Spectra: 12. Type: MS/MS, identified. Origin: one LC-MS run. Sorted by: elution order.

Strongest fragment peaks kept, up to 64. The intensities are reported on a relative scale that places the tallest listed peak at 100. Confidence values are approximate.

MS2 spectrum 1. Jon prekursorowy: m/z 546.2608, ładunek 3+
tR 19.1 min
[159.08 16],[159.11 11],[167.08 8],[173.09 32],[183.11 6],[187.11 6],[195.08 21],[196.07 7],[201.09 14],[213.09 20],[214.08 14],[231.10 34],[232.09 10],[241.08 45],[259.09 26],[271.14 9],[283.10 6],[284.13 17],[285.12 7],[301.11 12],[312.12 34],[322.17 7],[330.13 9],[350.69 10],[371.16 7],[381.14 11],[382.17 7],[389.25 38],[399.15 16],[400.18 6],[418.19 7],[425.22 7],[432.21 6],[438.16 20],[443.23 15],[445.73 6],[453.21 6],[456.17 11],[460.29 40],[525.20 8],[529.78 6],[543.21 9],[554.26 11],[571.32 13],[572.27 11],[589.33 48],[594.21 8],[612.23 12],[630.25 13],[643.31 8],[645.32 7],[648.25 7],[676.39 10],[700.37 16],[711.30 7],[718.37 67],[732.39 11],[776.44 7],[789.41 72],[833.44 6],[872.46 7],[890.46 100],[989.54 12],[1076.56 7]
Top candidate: EEASGSSVTAEEAK(gg)K
Conf.: near certain
Theoretical neutral mass: 1635.7588 Da
Bond coverage: 10 of 14
Peak labels: 389.25 is y2; 460.29 is y3; 589.33 is y4; 718.37 is y5; 789.41 is y6; 890.46 is y7; 445.73 is y7²⁺; 989.54 is y8; 1076.56 is y9; 259.09 is b2; 330.13 is b3; 648.25 is b7; 571.32 is y4-H2O; 700.37 is y5-H2O; 350.69 is y5-H2O²⁺; 872.46 is y7-H2O; 529.78 is y9-H2O²⁺; 645.32 is y12-H2O²⁺; 241.08 is b2-H2O; 312.12 is b3-H2O; 399.15 is b4-H2O; 456.17 is b5-H2O; 543.21 is b6-H2O; 231.10 is a2; 159.08 is internal AS; 159.11 is internal SV-CO; 173.09 is internal TA; 187.11 is internal SV; 201.09 is internal EA; 214.08 is internal SGS-H2O; 232.09 is internal SGS; 425.22 is internal EAK(gg)-H2O; 443.23 is internal EAK(gg); 572.27 is internal EEAK(gg)

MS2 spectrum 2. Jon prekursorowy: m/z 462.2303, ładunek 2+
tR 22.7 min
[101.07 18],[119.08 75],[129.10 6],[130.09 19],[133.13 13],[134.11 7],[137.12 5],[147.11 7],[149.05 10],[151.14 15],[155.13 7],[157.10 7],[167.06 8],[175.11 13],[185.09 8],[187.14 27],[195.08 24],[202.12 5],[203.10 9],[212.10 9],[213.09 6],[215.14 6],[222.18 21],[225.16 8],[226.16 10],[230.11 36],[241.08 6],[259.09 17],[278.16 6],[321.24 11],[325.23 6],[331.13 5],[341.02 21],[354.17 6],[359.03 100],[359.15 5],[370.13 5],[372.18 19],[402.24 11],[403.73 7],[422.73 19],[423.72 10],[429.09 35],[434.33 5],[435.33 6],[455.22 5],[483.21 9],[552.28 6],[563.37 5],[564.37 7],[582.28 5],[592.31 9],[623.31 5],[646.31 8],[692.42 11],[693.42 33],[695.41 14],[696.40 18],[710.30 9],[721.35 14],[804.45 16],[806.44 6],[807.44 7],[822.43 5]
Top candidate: TTESNIMK
Conf.: very likely
Theoretical neutral mass: 922.4430 Da
Bond coverage: 4 of 7
Peak labels: 147.11 is y1; 278.16 is y2; 592.31 is y5; 721.35 is y6; 203.10 is b2; 646.31 is b6; 129.10 is y1-H2O; 130.09 is y1-NH3; 185.09 is b2-H2O; 175.11 is a2

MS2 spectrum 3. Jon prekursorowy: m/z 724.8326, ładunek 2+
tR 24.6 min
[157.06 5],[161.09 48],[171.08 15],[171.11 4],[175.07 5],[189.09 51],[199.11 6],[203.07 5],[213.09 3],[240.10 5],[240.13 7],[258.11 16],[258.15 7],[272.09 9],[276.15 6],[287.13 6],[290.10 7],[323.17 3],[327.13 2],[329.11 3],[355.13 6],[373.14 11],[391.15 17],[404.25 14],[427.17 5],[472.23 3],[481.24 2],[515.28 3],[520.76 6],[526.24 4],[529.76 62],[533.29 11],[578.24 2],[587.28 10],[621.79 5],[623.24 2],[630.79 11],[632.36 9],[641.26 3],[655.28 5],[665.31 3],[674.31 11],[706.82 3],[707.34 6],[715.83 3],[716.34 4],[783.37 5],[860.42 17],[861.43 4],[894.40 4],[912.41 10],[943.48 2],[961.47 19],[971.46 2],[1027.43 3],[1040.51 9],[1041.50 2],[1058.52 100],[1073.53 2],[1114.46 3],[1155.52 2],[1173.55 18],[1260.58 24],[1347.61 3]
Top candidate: TSSDPTC[+125.0477]VEKEK
Conf.: very likely
Peak labels: 276.15 is y2; 404.25 is y3; 533.29 is y4; 632.36 is y5; 860.42 is y6; 961.47 is y7; 481.24 is y7²⁺; 1058.52 is y8; 529.76 is y8²⁺; 1173.55 is y9; 587.28 is y9²⁺; 1260.58 is y10; 630.79 is y10²⁺; 1347.61 is y11; 674.31 is y11²⁺; 189.09 is b2; 391.15 is b4; 258.15 is y2-H2O; 515.28 is y4-H2O; 472.23 is y7-H2O²⁺; 1040.51 is y8-H2O; 1041.50 is y8-NH3; 520.76 is y8-H2O²⁺; 621.79 is y10-H2O²⁺; 665.31 is y11-H2O²⁺; 171.08 is b2-H2O; 258.11 is b3-H2O; 373.14 is b4-H2O; 161.09 is a2; 715.83 is precursor-H2O²⁺; 157.06 is internal SS-H2O; 171.11 is internal PT-CO; 175.07 is internal SS; 199.11 is internal PT; 203.07 is internal SD; 213.09 is internal DP; 272.09 is internal SSD-H2O; 290.10 is internal SSD; 427.17 is internal PTC[+125.0477]; 655.28 is internal PTC[+125.0477]VE; 783.37 is internal PTC[+125.0477]VEK

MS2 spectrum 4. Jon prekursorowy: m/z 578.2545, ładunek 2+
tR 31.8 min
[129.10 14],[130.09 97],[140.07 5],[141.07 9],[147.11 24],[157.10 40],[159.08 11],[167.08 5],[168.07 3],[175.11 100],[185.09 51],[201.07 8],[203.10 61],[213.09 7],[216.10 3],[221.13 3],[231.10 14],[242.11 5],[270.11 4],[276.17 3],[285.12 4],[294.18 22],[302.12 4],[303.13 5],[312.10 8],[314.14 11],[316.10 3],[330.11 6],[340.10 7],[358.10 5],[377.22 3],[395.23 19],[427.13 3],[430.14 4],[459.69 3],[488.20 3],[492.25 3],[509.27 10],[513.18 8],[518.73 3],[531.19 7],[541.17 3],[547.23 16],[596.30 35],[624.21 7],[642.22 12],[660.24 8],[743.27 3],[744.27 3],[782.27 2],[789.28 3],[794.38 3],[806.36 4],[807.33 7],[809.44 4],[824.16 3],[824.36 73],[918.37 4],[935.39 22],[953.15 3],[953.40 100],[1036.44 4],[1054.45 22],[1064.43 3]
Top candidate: TTEC[+125.0477]SNTFK
Conf.: very likely
Peak labels: 147.11 is y1; 294.18 is y2; 395.23 is y3; 509.27 is y4; 596.30 is y5; 824.36 is y6; 953.40 is y7; 1054.45 is y8; 203.10 is b2; 129.10 is y1-H2O; 130.09 is y1-NH3; 276.17 is y2-H2O; 377.22 is y3-H2O; 492.25 is y4-NH3; 806.36 is y6-H2O; 807.33 is y6-NH3; 935.39 is y7-H2O; 1036.44 is y8-H2O; 518.73 is y8-H2O²⁺; 185.09 is b2-H2O; 314.14 is b3-H2O; 743.27 is b6-H2O; 175.11 is a2; 213.09 is internal TE-H2O; 216.10 is internal NT; 231.10 is internal TE; 285.12 is internal SNT-H2O; 303.13 is internal SNT; 316.10 is internal C[+125.0477]S; 330.11 is internal EC[+125.0477]-CO; 340.10 is internal EC[+125.0477]-H2O; 358.10 is internal EC[+125.0477]; 430.14 is internal C[+125.0477]SN; 531.19 is internal C[+125.0477]SNT

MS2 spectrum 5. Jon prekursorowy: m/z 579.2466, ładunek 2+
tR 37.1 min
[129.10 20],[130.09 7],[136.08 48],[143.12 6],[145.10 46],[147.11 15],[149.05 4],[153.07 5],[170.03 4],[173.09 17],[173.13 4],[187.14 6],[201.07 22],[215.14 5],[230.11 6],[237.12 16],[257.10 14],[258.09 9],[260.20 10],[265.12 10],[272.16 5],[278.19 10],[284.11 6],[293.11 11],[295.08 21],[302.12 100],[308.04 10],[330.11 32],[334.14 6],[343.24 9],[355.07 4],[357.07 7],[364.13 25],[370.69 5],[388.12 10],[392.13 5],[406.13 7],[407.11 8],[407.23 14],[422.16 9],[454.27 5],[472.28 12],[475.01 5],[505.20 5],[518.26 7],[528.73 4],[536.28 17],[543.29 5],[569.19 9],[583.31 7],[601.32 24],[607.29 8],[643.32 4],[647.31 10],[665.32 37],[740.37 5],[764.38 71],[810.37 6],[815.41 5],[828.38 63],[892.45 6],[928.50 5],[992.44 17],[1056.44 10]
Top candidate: TC[+125.0477]YEEM[+15.9949]LK
Conf.: very likely
Peak labels: 147.11 is y1; 260.20 is y2; 407.23 is y3; 536.28 is y4; 665.32 is y5; 828.38 is y6; 1056.44 is y7; 528.73 is y7²⁺; 330.11 is b2; 129.10 is y1-H2O; 130.09 is y1-NH3; 343.24 is y3-CH4SO; 472.28 is y4-CH4SO; 518.26 is y4-H2O; 601.32 is y5-CH4SO; 647.31 is y5-H2O; 764.38 is y6-CH4SO; 810.37 is y6-H2O; 992.44 is y7-CH4SO; 302.12 is a2; 265.12 is internal YE-CO; 293.11 is internal YE; 364.13 is internal C[+125.0477]Y-CO; 388.12 is internal EEM[+15.9949]-H2O; 392.13 is internal C[+125.0477]Y; 406.13 is internal EEM[+15.9949]; 422.16 is internal YEE; 569.19 is internal YEEM[+15.9949]; 136.08 is Imm-Y

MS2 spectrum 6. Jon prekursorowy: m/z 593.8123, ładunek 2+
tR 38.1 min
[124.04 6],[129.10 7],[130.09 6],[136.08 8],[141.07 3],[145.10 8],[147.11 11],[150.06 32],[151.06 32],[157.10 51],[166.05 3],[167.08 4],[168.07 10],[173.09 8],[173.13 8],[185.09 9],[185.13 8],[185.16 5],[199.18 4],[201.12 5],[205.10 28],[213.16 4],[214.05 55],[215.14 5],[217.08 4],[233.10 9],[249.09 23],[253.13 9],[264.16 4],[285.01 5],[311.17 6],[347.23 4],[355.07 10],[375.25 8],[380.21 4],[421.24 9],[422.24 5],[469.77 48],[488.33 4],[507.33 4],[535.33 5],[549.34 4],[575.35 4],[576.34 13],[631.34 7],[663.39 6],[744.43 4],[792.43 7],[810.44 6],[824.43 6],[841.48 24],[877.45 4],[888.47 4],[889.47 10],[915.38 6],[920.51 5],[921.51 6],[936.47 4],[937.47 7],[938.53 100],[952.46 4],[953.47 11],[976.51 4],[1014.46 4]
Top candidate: TM(ox)PPINLQEK
Conf.: near certain
Theoretical neutral mass: 1185.6064 Da
Bond coverage: 5 of 9
Peak labels: 147.11 is y1; 631.34 is y5; 744.43 is y6; 841.48 is y7; 421.24 is y7²⁺; 938.53 is y8; 469.77 is y8²⁺; 249.09 is b2; 129.10 is y1-H2O; 130.09 is y1-NH3; 921.51 is y8-NH3; 185.09 is b2-CH4SO; 976.51 is b9-CH4SO; 422.24 is internal PPIN; 535.33 is internal PPINL; 663.39 is internal PPINLQ

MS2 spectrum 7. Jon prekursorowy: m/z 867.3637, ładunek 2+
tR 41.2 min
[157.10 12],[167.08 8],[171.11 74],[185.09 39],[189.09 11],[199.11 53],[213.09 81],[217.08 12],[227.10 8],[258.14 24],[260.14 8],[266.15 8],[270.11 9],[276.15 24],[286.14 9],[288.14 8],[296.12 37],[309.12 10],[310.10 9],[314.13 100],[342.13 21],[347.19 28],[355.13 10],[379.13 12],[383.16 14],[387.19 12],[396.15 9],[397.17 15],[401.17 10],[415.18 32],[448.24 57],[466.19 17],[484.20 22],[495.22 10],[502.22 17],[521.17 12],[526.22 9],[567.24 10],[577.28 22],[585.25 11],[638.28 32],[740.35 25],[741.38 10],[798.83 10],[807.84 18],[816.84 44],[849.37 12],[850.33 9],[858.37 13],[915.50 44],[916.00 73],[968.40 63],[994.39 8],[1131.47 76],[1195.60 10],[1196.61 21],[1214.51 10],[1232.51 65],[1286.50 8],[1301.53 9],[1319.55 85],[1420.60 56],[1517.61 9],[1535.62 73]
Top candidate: TPDTSTYC[+125.0477]YETAEK
Conf.: very likely
Peak labels: 276.15 is y2; 347.19 is y3; 448.24 is y4; 577.28 is y5; 740.35 is y6; 968.40 is y7; 1131.47 is y8; 1232.51 is y9; 1319.55 is y10; 1420.60 is y11; 1535.62 is y12; 816.84 is y13²⁺; 199.11 is b2; 314.13 is b3; 415.18 is b4; 502.22 is b5; 994.39 is b8; 1286.50 is b10; 258.14 is y2-H2O; 1214.51 is y9-H2O; 1301.53 is y10-H2O; 1517.61 is y12-H2O; 807.84 is y13-H2O²⁺; 296.12 is b3-H2O; 397.17 is b4-H2O; 484.20 is b5-H2O; 585.25 is b6-H2O; 171.11 is a2; 286.14 is a3; 387.19 is a4; 858.37 is precursor-H2O²⁺; 185.09 is internal PD-CO; 189.09 is internal TS; 213.09 is internal PD; 217.08 is internal DT; 401.17 is internal PDTS; 521.17 is internal C[+125.0477]YE

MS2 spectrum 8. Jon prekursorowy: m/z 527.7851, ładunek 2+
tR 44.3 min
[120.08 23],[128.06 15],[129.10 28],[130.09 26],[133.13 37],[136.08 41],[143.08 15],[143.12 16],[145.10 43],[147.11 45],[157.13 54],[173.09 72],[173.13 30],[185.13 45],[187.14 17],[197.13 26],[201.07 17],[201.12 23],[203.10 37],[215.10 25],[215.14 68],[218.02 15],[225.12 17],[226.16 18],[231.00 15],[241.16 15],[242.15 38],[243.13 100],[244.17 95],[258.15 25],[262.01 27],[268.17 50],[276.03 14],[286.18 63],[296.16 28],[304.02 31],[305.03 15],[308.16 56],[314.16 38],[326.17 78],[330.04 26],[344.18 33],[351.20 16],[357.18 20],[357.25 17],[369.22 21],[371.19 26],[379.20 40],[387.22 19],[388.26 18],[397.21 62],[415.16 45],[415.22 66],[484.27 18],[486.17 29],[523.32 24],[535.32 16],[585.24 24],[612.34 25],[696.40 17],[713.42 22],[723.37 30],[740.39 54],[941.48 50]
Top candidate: IC[+125.0477]QEVLPK
Conf.: very likely
Peak labels: 147.11 is y1; 244.17 is y2; 357.25 is y3; 713.42 is y6; 941.48 is y7; 129.10 is y1-H2O; 130.09 is y1-NH3; 226.16 is y2-H2O

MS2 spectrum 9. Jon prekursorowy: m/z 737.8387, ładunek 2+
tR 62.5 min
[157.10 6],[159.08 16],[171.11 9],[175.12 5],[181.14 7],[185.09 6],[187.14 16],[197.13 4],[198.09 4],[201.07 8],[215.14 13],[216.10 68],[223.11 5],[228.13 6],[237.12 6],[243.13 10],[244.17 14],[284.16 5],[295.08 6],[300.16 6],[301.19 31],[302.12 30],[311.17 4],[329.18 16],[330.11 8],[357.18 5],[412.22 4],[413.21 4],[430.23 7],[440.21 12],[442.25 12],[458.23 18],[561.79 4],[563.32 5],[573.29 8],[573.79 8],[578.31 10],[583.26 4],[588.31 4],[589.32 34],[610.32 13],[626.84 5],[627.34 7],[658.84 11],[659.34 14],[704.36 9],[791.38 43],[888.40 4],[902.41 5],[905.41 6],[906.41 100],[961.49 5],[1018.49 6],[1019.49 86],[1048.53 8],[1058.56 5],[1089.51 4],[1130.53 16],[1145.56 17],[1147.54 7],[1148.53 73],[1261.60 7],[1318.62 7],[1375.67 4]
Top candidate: TC[+125.0477]PSC[+125.0477]GITFAPK
Conf.: very likely
Peak labels: 244.17 is y2; 563.32 is y5; 961.49 is y8; 1048.53 is y9; 1145.56 is y10; 573.29 is y10²⁺; 330.11 is b2; 302.12 is a2; 573.79 is y10²⁺ M+1

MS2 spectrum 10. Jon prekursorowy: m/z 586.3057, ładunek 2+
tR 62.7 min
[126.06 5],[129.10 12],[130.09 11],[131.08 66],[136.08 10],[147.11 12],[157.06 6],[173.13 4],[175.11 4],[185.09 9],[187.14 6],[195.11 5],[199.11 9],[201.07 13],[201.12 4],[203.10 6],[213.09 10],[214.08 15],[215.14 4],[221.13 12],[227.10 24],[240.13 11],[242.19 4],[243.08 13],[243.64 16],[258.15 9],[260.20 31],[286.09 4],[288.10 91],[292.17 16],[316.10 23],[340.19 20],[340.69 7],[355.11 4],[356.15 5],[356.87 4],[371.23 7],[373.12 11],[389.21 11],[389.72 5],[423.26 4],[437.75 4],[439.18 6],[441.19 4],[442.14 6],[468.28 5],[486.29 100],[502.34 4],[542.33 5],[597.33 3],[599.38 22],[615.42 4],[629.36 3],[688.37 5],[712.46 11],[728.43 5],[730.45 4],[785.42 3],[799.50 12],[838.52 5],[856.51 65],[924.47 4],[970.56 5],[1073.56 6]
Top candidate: SC[+125.0477]GSLLPELK
Conf.: very likely
Peak labels: 147.11 is y1; 260.20 is y2; 486.29 is y4; 599.38 is y5; 712.46 is y6; 799.50 is y7; 856.51 is y8; 316.10 is b2; 373.12 is b3; 129.10 is y1-H2O; 130.09 is y1-NH3; 242.19 is y2-H2O; 371.23 is y3-H2O; 468.28 is y4-H2O; 355.11 is b3-H2O; 442.14 is b4-H2O; 288.10 is a2; 173.13 is internal SL-CO; 199.11 is internal PE-CO; 201.12 is internal SL; 227.10 is internal PE; 240.13 is internal GSL-H2O; 258.15 is internal GSL; 286.09 is internal C[+125.0477]G; 340.19 is internal LPE

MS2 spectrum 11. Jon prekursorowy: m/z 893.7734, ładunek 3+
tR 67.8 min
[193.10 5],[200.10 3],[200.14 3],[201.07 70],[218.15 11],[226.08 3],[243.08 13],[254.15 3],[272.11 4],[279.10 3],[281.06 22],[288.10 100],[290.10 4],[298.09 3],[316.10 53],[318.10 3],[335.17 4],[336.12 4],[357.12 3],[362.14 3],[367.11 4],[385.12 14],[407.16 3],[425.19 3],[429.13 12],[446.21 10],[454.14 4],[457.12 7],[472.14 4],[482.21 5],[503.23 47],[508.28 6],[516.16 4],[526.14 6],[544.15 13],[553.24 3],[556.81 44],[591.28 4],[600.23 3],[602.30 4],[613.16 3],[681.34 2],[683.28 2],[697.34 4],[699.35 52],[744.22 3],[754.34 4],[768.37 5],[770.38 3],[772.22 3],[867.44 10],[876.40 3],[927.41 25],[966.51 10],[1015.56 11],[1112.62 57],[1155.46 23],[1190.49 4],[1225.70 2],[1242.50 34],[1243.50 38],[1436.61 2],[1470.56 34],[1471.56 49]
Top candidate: AAGYDLYSAYDYTIPPMEKAVVK(gg)
Conf.: very likely
Theoretical neutral mass: 2678.2938 Da
Bond coverage: 7 of 22
Peak labels: 1015.56 is y8; 508.28 is y8²⁺; 1112.62 is y9; 556.81 is y9²⁺; 1225.70 is y10; 200.10 is b3; 591.28 is b6; 754.34 is b7; 1190.49 is b11; 1436.61 is b13-H2O

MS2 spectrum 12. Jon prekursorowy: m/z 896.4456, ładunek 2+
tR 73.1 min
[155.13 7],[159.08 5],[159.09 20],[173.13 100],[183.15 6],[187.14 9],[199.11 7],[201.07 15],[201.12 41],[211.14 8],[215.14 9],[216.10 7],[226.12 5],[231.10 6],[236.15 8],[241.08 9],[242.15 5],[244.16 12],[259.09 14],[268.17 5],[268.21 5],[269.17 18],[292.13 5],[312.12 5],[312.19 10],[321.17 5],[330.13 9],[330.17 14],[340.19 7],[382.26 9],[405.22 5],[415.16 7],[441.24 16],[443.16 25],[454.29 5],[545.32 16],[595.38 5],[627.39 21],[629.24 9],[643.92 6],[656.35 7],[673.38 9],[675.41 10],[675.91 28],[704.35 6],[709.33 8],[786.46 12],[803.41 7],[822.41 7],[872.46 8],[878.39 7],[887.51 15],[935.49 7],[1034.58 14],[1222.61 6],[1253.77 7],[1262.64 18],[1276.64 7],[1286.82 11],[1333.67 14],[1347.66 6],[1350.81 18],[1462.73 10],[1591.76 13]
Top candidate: TVDEAC[+125.0477]LLLAEYNGR
Conf.: very likely
Peak labels: 709.33 is y6; 822.41 is y7; 935.49 is y8; 1276.64 is y10; 1347.66 is y11; 1591.76 is y13; 201.12 is b2; 173.13 is a2

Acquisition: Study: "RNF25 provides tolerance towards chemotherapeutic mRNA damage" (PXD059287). The sample was taken from Homo sapiens. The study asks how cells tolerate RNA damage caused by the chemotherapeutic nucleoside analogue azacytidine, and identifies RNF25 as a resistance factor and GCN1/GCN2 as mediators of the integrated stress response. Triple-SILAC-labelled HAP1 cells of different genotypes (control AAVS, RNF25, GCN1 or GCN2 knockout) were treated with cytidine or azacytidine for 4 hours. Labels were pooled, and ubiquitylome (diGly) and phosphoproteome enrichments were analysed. Recorded for this sample: strain: HAP1; material: cells; dose: 5 µM; time: 4 hours; extract: diGly (ubiquitin remnant) peptide enrichment. Protein cleavage by trypsin. Spectra were acquired by HCD fragmentation; the instrument was Q Exactive Plus.